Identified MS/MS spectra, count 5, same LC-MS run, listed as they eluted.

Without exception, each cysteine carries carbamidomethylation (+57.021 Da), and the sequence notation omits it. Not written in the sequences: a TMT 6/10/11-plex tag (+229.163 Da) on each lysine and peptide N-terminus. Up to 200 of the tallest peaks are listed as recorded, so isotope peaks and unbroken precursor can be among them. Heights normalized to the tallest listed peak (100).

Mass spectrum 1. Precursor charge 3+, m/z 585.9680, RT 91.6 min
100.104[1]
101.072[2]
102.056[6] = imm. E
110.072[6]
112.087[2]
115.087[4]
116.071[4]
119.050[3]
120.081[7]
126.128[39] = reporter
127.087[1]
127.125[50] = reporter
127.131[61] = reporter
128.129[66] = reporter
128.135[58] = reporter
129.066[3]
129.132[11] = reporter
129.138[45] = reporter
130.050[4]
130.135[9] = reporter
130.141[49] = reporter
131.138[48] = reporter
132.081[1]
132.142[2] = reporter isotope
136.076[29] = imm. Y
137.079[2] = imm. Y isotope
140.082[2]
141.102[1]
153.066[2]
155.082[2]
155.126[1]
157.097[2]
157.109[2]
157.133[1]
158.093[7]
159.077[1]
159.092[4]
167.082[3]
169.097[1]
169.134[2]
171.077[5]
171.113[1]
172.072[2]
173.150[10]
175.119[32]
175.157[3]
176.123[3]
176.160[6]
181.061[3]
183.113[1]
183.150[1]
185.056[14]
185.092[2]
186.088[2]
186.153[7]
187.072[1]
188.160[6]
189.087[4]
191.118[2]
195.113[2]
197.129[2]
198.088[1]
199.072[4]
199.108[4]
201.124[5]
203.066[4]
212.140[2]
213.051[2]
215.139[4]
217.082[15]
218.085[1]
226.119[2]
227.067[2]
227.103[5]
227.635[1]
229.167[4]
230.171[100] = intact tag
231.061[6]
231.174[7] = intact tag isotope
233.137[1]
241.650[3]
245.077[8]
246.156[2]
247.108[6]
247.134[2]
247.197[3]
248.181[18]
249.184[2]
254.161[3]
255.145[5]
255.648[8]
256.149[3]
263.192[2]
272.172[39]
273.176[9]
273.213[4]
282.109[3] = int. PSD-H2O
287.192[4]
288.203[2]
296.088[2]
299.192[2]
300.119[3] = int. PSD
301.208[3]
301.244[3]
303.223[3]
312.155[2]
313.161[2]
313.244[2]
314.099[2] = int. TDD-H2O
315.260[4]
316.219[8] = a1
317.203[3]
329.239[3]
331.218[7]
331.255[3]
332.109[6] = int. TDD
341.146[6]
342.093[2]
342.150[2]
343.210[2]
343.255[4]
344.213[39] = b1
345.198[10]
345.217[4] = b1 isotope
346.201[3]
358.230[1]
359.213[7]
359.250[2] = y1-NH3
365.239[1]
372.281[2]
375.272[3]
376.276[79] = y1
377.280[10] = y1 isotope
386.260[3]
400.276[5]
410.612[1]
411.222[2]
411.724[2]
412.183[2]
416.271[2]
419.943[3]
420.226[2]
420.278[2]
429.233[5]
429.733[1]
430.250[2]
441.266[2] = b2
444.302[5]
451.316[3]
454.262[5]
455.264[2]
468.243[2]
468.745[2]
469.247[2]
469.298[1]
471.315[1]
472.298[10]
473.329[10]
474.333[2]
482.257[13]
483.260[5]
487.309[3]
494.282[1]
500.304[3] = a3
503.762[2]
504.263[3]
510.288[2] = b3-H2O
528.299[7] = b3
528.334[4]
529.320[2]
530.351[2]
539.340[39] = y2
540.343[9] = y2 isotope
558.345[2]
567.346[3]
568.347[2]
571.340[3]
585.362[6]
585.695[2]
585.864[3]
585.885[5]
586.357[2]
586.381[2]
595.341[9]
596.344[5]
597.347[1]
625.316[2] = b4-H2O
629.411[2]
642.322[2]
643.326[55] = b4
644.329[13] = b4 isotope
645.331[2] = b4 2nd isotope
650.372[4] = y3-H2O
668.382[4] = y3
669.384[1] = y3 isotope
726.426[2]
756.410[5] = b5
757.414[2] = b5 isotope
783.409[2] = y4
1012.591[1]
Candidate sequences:
1. NPSDITDDEYK selected as M+1 (very strong, 99%)

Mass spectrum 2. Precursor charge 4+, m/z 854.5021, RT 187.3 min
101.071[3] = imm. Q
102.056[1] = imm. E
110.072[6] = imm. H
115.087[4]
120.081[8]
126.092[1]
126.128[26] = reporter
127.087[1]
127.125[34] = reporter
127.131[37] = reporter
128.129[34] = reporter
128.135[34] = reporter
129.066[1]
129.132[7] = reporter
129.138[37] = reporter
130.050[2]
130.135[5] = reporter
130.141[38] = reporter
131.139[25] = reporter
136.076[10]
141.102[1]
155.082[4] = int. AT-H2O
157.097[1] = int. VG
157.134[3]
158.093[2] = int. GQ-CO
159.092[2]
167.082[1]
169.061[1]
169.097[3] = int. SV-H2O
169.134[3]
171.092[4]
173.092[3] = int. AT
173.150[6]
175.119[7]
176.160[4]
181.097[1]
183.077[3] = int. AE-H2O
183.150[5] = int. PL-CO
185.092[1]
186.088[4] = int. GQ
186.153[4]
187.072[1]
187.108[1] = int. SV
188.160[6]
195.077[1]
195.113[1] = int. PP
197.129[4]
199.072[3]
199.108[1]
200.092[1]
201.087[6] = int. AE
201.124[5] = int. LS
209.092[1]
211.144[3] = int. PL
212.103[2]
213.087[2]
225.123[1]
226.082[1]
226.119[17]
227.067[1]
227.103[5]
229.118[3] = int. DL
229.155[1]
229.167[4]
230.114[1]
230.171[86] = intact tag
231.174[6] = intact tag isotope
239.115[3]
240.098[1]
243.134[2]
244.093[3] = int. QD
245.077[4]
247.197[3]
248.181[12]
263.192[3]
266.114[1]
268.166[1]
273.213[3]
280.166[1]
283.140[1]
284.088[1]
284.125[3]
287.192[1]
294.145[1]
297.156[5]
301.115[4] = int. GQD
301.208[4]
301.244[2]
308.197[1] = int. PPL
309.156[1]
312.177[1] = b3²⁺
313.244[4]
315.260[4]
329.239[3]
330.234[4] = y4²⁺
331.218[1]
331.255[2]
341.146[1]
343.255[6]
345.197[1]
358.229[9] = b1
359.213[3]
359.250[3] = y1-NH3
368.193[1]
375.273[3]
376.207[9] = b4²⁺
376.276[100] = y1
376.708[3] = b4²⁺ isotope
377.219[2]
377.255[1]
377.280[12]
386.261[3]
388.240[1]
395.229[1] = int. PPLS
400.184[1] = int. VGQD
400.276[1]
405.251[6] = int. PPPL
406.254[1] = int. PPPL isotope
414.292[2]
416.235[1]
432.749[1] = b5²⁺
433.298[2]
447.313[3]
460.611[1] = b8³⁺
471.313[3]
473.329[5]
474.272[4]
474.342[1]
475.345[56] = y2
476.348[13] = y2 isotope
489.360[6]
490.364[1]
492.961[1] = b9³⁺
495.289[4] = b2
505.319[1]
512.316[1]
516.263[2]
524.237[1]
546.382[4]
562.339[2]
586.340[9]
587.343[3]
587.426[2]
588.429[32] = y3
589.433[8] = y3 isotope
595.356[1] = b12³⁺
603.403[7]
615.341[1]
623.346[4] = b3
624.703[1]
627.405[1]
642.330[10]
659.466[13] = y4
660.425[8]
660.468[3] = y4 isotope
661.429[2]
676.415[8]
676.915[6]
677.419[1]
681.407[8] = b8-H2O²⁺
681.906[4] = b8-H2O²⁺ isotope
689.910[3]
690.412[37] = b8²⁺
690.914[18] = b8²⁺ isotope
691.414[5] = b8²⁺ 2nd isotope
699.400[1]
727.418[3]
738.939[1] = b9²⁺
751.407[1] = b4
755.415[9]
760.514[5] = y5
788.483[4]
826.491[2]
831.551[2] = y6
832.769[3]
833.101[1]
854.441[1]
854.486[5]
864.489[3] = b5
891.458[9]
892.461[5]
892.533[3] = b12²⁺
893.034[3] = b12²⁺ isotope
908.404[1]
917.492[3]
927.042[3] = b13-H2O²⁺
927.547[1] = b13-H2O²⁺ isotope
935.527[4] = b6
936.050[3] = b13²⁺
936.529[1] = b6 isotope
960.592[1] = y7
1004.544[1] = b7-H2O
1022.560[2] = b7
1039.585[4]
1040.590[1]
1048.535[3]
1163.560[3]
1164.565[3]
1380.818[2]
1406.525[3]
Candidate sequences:
1. QHQQLASKPPPLSVGQDLAEATAIVK selected as M+1 (very strong, 99%)

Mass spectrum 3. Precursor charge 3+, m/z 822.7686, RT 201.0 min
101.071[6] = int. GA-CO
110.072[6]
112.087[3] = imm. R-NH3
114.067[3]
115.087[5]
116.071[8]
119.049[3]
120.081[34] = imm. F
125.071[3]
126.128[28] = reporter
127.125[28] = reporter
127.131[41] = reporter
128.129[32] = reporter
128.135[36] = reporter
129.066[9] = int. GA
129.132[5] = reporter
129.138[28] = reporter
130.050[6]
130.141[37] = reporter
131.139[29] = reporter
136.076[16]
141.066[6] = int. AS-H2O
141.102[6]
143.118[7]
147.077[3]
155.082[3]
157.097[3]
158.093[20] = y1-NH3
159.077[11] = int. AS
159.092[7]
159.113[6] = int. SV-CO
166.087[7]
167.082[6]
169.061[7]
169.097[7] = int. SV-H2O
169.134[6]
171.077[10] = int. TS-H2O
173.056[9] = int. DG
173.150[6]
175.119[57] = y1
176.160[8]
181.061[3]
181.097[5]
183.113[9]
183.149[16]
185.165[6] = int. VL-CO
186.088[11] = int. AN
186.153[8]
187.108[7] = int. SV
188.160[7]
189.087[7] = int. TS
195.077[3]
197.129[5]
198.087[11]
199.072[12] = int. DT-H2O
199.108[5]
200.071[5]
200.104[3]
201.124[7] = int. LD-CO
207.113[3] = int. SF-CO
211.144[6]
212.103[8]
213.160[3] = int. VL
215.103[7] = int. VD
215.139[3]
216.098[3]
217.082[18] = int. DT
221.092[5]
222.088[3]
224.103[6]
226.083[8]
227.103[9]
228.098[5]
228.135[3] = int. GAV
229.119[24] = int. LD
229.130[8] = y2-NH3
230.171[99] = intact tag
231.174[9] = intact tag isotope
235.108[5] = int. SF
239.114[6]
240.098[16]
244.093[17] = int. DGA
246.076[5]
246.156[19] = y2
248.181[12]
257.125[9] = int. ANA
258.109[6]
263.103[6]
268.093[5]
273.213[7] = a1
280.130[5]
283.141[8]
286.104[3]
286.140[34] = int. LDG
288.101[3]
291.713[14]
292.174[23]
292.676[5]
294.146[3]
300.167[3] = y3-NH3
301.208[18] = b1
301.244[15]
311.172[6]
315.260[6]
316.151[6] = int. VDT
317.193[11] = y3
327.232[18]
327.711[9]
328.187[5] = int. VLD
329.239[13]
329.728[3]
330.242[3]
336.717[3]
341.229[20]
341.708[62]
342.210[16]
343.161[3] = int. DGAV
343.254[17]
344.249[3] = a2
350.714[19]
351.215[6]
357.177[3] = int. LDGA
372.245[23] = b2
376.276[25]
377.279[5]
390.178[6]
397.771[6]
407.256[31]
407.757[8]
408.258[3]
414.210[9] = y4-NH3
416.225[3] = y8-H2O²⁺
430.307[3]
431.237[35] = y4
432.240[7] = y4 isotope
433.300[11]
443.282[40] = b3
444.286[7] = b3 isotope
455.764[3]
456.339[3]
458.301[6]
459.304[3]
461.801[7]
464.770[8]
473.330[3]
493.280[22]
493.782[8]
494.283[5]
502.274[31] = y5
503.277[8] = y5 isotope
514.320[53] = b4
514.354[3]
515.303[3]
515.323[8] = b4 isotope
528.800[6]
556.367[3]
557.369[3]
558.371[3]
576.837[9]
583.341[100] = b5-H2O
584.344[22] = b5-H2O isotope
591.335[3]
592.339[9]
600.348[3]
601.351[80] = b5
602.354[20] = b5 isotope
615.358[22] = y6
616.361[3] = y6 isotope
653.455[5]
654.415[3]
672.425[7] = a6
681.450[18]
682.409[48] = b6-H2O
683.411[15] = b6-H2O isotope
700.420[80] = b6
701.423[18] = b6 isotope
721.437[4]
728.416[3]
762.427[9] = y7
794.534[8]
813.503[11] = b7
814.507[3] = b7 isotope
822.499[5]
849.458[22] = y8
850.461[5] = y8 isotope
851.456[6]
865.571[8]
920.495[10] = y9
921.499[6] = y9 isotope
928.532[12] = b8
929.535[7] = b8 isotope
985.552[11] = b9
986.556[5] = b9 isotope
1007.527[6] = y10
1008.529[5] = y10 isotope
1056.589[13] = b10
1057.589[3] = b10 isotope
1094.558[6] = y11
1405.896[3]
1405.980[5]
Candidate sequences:
1. AAAASVLDGAVDTSSASFLANAAR selected as M+1 (very strong, 99%)

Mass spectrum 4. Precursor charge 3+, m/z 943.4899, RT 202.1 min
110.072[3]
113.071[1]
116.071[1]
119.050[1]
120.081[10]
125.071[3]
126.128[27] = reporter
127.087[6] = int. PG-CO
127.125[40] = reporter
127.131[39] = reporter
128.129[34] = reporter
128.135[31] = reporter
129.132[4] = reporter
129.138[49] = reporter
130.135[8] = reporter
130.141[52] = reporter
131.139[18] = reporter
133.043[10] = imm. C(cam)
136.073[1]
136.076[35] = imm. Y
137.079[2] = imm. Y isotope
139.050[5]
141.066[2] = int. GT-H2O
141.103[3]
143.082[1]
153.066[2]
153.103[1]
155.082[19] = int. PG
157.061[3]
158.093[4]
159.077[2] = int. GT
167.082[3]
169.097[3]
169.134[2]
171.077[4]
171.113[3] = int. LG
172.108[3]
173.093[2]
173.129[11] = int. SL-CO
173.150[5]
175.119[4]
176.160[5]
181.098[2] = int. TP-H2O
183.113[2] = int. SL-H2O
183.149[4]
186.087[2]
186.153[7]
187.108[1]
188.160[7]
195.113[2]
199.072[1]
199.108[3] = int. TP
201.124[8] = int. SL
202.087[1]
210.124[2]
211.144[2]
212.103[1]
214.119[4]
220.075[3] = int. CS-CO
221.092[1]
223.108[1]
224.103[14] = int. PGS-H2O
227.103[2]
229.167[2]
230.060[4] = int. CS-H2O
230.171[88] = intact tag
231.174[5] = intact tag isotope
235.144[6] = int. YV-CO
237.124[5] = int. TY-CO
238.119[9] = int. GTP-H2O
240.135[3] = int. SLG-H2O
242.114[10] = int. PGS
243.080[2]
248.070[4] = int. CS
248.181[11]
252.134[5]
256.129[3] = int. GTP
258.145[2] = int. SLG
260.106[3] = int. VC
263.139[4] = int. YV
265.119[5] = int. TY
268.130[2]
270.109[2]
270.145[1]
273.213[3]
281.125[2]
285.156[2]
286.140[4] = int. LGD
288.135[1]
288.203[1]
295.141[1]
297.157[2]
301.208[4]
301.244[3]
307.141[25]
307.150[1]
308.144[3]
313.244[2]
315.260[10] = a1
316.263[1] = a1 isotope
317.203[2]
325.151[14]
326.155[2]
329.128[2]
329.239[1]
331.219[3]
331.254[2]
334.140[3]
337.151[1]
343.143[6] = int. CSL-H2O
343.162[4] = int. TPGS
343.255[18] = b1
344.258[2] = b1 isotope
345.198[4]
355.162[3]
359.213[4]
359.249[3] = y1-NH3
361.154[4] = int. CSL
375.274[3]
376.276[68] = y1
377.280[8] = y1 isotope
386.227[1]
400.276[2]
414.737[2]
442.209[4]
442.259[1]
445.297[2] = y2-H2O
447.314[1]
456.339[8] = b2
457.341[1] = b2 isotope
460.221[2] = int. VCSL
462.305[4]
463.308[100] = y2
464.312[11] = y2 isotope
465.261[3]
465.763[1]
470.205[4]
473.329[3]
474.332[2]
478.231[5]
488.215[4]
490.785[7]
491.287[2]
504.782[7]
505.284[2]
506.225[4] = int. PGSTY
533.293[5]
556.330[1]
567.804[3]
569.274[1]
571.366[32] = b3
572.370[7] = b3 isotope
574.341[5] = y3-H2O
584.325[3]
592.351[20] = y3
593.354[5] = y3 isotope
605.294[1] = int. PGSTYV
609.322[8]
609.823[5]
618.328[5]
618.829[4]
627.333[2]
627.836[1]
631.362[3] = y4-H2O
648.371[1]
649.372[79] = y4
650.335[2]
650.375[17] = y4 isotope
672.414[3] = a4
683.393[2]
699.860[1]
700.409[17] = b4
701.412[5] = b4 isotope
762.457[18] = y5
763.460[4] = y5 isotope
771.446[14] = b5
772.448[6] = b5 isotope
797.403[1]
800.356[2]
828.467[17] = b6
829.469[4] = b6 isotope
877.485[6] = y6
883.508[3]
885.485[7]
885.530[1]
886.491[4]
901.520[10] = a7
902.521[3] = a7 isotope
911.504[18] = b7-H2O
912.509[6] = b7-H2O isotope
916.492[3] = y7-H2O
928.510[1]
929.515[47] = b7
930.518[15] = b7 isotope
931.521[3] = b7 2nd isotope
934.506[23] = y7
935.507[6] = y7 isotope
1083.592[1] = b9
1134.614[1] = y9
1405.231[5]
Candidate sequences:
1. ILDEAGTPGSTYVCSLGDLGESK selected as M+1 (very strong, 99%)

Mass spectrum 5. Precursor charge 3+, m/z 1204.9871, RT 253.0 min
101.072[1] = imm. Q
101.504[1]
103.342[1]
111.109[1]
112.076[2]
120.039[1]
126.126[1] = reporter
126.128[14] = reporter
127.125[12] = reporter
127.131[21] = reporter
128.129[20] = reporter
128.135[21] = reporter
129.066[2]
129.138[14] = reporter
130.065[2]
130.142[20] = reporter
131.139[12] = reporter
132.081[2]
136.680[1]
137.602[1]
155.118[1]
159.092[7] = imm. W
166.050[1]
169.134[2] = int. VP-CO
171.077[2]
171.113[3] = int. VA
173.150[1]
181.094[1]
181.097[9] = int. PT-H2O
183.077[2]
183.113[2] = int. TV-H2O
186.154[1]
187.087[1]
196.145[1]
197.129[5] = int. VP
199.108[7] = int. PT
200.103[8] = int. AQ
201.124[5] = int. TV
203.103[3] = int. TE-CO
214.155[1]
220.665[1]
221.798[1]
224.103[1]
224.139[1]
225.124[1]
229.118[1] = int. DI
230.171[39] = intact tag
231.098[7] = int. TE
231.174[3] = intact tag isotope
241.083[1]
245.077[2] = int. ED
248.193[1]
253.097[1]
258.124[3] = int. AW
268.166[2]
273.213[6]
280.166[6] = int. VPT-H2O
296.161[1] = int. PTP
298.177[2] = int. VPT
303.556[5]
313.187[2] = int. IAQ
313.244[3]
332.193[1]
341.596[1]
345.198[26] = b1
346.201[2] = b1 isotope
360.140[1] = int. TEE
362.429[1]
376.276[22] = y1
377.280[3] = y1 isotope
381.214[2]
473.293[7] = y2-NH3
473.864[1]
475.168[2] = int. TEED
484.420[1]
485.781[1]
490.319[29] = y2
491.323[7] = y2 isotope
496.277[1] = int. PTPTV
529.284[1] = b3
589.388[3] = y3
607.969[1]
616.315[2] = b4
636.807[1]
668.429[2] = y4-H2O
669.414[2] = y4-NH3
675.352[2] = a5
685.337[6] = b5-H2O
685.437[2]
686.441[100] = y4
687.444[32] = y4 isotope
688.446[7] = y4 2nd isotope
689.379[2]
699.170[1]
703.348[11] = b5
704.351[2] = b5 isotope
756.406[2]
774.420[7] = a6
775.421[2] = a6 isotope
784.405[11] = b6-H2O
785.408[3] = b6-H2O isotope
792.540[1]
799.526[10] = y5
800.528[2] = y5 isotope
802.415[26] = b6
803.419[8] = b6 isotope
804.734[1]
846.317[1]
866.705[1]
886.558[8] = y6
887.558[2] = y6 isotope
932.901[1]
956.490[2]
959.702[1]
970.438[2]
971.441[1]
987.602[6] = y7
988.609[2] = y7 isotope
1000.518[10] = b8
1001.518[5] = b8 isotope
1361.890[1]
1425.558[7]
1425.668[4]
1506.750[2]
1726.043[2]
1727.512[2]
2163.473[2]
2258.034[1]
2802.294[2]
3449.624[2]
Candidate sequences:
1. DPSSSVPTPTVTEEDIAQIVAAWTSIPVNK selected as M+2 (strong, 90%)

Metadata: Sample: Emiliania huxleyi. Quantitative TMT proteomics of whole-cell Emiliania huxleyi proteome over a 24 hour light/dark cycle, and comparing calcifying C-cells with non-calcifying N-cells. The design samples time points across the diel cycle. The enzyme used for digestion was trypsin. Recorded with HCD fragmentation (instrument: Q Exactive HF).